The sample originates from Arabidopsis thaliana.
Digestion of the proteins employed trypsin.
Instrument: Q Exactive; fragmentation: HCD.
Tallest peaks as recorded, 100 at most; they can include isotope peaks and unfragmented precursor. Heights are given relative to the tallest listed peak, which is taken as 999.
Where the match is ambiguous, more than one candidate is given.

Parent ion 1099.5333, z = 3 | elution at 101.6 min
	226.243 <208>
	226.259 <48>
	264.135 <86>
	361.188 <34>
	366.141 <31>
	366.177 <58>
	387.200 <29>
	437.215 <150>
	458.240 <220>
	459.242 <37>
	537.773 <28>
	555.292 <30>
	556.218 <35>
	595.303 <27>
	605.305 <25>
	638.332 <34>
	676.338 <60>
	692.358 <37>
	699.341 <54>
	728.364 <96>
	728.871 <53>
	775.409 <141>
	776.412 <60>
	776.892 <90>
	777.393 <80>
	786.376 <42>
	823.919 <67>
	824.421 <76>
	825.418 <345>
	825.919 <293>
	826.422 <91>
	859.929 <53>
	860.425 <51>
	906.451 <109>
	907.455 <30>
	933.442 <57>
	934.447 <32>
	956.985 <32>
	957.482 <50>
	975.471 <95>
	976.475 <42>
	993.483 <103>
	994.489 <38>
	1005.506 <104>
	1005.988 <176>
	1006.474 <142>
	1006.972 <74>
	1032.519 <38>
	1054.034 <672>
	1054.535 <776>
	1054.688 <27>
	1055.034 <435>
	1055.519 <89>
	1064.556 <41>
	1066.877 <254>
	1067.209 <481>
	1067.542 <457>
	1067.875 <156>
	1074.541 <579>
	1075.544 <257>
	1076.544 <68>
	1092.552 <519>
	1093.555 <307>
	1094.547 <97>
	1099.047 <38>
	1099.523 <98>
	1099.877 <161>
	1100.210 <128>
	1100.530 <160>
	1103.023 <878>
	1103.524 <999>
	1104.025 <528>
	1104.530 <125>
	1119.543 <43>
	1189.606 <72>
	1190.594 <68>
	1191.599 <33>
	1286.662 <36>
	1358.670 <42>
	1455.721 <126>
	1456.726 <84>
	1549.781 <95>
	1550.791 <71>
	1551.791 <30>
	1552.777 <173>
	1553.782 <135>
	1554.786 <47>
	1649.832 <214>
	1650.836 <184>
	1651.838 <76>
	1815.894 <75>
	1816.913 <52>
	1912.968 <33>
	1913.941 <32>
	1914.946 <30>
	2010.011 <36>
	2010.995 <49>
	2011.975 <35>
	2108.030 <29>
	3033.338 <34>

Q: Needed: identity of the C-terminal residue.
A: The residue is arginine (R).

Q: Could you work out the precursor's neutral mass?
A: 3295.578 Da [(m/z − 1.00728) × 3].

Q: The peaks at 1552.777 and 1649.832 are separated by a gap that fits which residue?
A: Gap of 97.055 observed, consistent with residue mass 97.053 for proline (P).

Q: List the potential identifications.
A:
1) VEHAPAAVMSVPPPPS[Phospho]PPPPAASVFSPTNPDR, 98%

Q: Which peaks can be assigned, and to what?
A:
1103.52	y21++ M+1
1103.02	y21++
1054.54	y21-H3PO4++ M+1
1054.03	y21-H3PO4++
1074.54	b11-H2O
1104.03	y21++ M+2
1092.55	b11
1067.21	precursor-H3PO4+++ M+1
1067.54	precursor-H3PO4+++ M+2
1055.03	y21-H3PO4++ M+2
825.42	y16++
1093.56	b11 M+1
825.92	y16++ M+1
1075.54	b11-H2O M+1
1066.88	precursor-H3PO4+++
1649.83	y16
1650.84	y16 M+1
1552.78	y15
1067.88	precursor-H3PO4+++ M+3
437.22	b4
775.41	b8
1553.78	y15 M+1
1455.72	y14
1104.53	y21++ M+3
906.45	b9
1005.51	y20-H3PO4++
993.48	b10
728.36	y14++
1549.78	b16-H3PO4
975.47	b10-H2O
826.42	y16++ M+2
776.89	y15++
1456.73	y14 M+1
777.39	y15++ M+1
824.42	b17-H3PO4++ M+1
1651.84	y16 M+2
1815.89	y18-H3PO4
1189.61	b12
1550.79	b16-H3PO4 M+1
1076.54	b11-H2O M+2
823.92	b17-H3PO4++
776.41	b8 M+1
676.34	b7
366.18	b3
933.44	y8
699.34	y6
728.87	y14++ M+1
859.93	y17-H3PO4++
1816.91	y18-H3PO4 M+1
860.43	y17-H3PO4++ M+1
957.48	y19-H3PO4++ M+1
1554.79	y15 M+2
1119.54	y10
976.48	b10-H2O M+1
786.38	y7
1358.67	y13
1064.56	a11
994.49	b10 M+1
1032.52	y9
692.36	b14++
2010.01	y20-H3PO4
1286.66	b13
556.22	internal-PPPPS[Phospho]
1912.97	y19-H3PO4
956.99	y19-H3PO4++
934.45	y8 M+1
907.46	b9 M+1
1551.79	b16-H3PO4 M+2
387.20	y3
537.77	b11-H2O++
595.30	b12++
605.31	b6

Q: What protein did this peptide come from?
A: AT-hook motif nuclear-localized protein 7 (AHL7, Q4V3E0), residues 254 to 285 (shared; other genes: 2).

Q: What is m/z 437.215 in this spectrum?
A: m/z 437.215 represents b4, namely the first 4 residues (VEHA), charge 1+.

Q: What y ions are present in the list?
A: y3, y6, y7, y8, y9, y10, y13, y14, y15, y16 and y21.